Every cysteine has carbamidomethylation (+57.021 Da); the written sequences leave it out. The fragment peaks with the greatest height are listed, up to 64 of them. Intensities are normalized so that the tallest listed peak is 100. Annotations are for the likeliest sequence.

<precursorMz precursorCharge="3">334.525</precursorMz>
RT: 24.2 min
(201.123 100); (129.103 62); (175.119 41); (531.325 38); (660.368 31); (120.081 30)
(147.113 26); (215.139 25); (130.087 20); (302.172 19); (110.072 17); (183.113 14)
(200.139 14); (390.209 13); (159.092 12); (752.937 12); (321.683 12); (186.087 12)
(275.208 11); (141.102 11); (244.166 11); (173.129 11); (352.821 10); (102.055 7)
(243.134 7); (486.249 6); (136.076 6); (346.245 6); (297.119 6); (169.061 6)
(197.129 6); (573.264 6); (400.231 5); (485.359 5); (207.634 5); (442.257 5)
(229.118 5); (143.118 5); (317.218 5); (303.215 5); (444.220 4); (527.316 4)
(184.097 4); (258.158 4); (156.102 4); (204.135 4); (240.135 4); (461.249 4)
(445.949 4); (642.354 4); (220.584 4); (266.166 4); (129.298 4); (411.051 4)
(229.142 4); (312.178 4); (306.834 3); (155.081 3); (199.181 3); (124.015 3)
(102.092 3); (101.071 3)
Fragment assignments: 101.071 (Q immonium); 102.055 (E immonium); 129.103 (y1-H2O); 130.087 (y1-NH3); 147.113 (y1); 201.123 (a2); 229.118 (b2); 229.142 (y4-NH3++); 266.166 (y5++); 275.208 (y2); 321.683 (y6-H2O++); 346.245 (y3); 531.325 (y5); 642.354 (y6-H2O); 660.368 (y6)
Proposed peptide: DLLEGQAKK
Match probability: 0.99
Close rivals: none close
Calculated mass: 1000.5553 Da
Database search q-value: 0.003
From protein: Mitochondrial import inner membrane translocase subunit TIM14 (DNAJC19, Q96DA6)
Location: 108-116
Neutral mass: 1000.553 Da
Residues whose order the peaks leave open: D1-L2, G5-Q6

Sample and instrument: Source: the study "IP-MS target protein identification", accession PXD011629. Monoclonal antibodies were used to immunoprecipitate their target proteins from cell culture extracts, maize or zebrafish tissue lysates. The specific bands, identified by comparison with a negative antibody control on SDS-PAGE and Western blot, were excised and analysed by LC-MS/MS to identify the antigen. Recorded for this sample: material: SDS-PAGE gel band of immunoprecipitate; treatment: immunoprecipitation with monoclonal antibody; extract: antibody pull-down, in-gel digest. Enzymatic digestion was performed using trypsin. Fragmentation was done with HCD.